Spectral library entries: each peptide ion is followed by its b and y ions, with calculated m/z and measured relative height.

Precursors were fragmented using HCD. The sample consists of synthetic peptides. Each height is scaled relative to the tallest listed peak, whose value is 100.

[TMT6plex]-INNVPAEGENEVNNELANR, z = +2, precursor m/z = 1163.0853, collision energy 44
(175.119, 34.01) [y1]
(289.162, 6.00) [y2]
(343.254, 66.99) [b1]
(360.199, 10.00) [y3]
(457.297, 89.01) [b2]
(473.283, 21.00) [y4]
(571.340, 100.00) [b3]
(602.326, 6.00) [y5]
(670.409, 29.00) [b4]
(716.369, 5.00) [y6]
(767.461, 1.00) [b5]
(830.411, 4.00) [y7]
(838.498, 3.00) [b6]
(929.480, 6.00) [y8]
(967.541, 3.00) [b7]
(1024.562, 1.00) [b8]
(1058.522, 1.00) [y9]
(1153.605, 1.00) [b9]
(1172.565, 3.00) [y10]
(1358.630, 2.00) [y12]
(1655.762, 2.00) [y15]

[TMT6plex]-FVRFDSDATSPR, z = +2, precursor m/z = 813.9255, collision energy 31
(175.119, 18.01) [y1]
(272.172, 9.00) [y2]
(531.289, 100.00) [y5]
(548.785, 7.00) [b7 2+]
(632.408, 11.00) [b3]
(678.343, 9.00) [b10 2+]
(726.870, 11.00) [b11 2+]
(733.348, 42.99) [y7]
(894.503, 38.99) [b5]
(995.443, 6.00) [y9]
(1096.562, 60.99) [b7]
(1268.647, 5.00) [b9]

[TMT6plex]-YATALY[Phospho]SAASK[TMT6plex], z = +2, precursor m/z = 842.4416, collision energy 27
(376.276, 79.98) [y1]
(393.234, 100.00) [b1]
(463.308, 60.01) [y2]
(464.271, 68.02) [b2]
(534.345, 31.01) [y3]
(565.318, 72.02) [b3]
(605.382, 20.00) [y4]
(636.355, 52.98) [b4]
(692.414, 34.01) [y5]
(749.440, 37.01) [b5]
(935.444, 28.00) [y6]
(992.469, 11.00) [b6]
(1048.528, 34.01) [y7]
(1119.565, 18.99) [y8]
(1220.613, 18.01) [y9]
(1291.650, 18.99) [y10]

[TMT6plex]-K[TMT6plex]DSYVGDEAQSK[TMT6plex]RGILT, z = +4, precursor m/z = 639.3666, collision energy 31
(120.066, 1.72) [y1]
(233.150, 3.45) [y2]
(294.218, 6.90) [b1 2+]
(351.731, 100.00) [b2 2+]
(395.247, 12.07) [b3 2+]
(476.779, 15.52) [b4 2+]
(526.313, 15.52) [b5 2+]
(554.824, 3.45) [b6 2+]
(559.356, 1.72) [y5]
(601.875, 34.47) [y9 2+]
(612.337, 60.35) [b7 2+]
(666.037, 5.17) [b12 3+]
(666.396, 46.56) [y10 2+]
(676.859, 32.76) [b8 2+]
(712.377, 8.62) [b9 2+]
(752.420, 13.79) [y12 2+]
(801.954, 6.90) [y13 2+]
(883.486, 3.45) [y14 2+]
(927.002, 24.13) [y15 2+]
(984.515, 1.72) [y16 2+]

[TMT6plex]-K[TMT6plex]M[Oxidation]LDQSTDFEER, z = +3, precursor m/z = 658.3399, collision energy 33
(175.119, 57.13) [y1]
(294.218, 14.28) [b1 2+]
(304.162, 100.00) [y2]
(367.735, 7.14) [b2 2+]
(481.791, 50.00) [b4 2+]
(545.820, 7.14) [b5 2+]
(580.273, 57.13) [y4]
(697.374, 35.72) [b8 2+]
(835.429, 14.28) [b10 2+]
(1011.438, 21.42) [y8]

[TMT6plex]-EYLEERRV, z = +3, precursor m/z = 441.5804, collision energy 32
(215.648, 27.00) [y3 2+]
(274.187, 4.00) [y2]
(280.169, 100.00) [y4 2+]
(344.690, 1.00) [y5 2+]
(359.213, 28.00) [b1]
(401.233, 2.00) [y6 2+]
(430.288, 2.00) [y3]
(482.764, 14.00) [y7 2+]
(522.276, 56.01) [b2]
(525.277, 5.00) [b6 2+]
(559.331, 1.00) [y4]
(635.360, 22.00) [b3]
(764.403, 29.00) [b4]
(893.445, 4.00) [b5]

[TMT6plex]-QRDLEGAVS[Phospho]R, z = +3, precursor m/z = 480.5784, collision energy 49
(175.119, 100.00) [y1]
(257.669, 30.00) [b2 2+]
(315.182, 95.02) [b3 2+]
(358.229, 75.00) [b1]
(371.724, 8.00) [b4 2+]
(436.245, 43.99) [b5 2+]
(464.756, 56.98) [b6 2+]
(514.330, 7.00) [b2]

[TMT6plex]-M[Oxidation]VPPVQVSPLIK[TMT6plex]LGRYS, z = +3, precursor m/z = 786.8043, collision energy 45
(377.206, 73.00) [b1]
(476.274, 100.00) [b2]
(482.236, 7.00) [y4]
(573.327, 7.00) [b3]
(595.320, 9.00) [y5]
(638.403, 14.00) [y9 2+]
(681.919, 5.00) [y10 2+]
(769.448, 16.00) [b5]
(795.482, 4.00) [y12 2+]
(893.543, 7.00) [y14 2+]
(897.507, 4.00) [b6]
(942.069, 6.00) [y15 2+]
(952.578, 11.00) [y6]
(1065.662, 5.00) [y7]
(1178.746, 4.00) [y8]
(1275.799, 21.00) [y9]
(1362.831, 15.00) [y10]
(1461.899, 6.00) [y11]

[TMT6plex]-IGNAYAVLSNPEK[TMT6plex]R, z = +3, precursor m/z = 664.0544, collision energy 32
(266.692, 39.99) [y2 2+]
(585.356, 20.00) [b4]
(819.456, 39.99) [b6]
(824.454, 39.99) [y13 2+]
(908.522, 20.00) [b13 2+]
(918.525, 100.00) [b7]

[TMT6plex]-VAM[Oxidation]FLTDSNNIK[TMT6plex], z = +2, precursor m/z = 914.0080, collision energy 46
(329.239, 100.00) [b1]
(376.276, 68.99) [y1]
(400.276, 91.99) [b2]
(489.360, 21.00) [y2]
(547.311, 11.00) [b3]
(603.403, 17.00) [y3]
(694.380, 5.00) [b4]
(717.446, 7.00) [y4]
(804.478, 16.00) [y5]
(807.464, 1.00) [b5]
(919.505, 10.00) [y6]
(1020.552, 3.00) [y7]
(1133.636, 1.00) [y8]

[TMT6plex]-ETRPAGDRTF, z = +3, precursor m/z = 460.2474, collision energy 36
(166.086, 18.18) [y1]
(267.134, 6.29) [y2]
(308.684, 23.78) [b3 2+]
(359.213, 30.76) [b1]
(382.190, 5.59) [y7 2+]
(421.240, 2.80) [b6 2+]
(423.235, 13.99) [y3]
(460.241, 100.00) [y8 2+]
(478.754, 41.97) [b7 2+]
(510.765, 27.98) [y9 2+]
(538.262, 9.79) [y4]
(595.283, 29.37) [y5]
(666.321, 25.17) [y6]
(763.373, 69.92) [y7]